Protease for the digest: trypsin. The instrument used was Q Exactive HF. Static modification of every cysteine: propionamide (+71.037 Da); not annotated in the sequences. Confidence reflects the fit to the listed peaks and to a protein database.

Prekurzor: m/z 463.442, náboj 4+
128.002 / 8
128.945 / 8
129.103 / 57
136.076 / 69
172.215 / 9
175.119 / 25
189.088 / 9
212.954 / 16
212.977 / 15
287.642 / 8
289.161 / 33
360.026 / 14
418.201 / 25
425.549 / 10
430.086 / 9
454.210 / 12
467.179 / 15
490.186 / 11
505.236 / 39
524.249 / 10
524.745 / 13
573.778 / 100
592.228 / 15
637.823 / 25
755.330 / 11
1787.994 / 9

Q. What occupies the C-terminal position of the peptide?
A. Arginine (R).

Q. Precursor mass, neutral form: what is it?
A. Take the m/z, subtract 1.00728, multiply what remains by 4, and you get 1849.739 Da.

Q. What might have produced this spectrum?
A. DKM(ox)M(ox)NGSHYSYSENR
ID confidence: almost certain
Not ruled out: none close

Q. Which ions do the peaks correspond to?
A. y(1) 175.119; y(2) 289.161; y(3) 418.201; y(4) 505.236; y(6) 755.330; b(8)++ 467.179; b(10)++ 592.228; imm Y 136.076

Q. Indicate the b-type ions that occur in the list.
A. b8 and b10.

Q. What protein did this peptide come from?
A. Parkinson disease protein 7 homolog (PARK7, Q5E946), residues 131 to 145.